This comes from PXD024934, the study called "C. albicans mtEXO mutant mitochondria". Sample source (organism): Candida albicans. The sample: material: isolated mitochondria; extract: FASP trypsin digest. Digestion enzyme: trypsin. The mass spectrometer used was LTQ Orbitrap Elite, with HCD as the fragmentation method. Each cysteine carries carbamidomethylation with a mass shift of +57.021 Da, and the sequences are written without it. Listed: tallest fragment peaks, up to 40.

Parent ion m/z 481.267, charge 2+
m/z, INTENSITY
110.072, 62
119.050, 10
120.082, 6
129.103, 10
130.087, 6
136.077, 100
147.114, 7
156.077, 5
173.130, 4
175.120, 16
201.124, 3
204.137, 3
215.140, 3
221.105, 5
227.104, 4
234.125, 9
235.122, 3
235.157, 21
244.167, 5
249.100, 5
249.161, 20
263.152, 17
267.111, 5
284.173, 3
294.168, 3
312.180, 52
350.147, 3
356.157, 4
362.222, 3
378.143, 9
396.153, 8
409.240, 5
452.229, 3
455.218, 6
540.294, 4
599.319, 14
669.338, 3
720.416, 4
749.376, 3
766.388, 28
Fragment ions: {"y1 +K": 147.114, "y2 +H": 284.173, "y6": 720.416, "y7 2+ +P": 409.240, "y1-H2O": 129.103, "y1-NH3": 130.087, "immonium H": 110.072}
Assignment: SGPSIVHHK (medium, 65%); else something else (very low, 35%)
Observed mass: 960.519 Da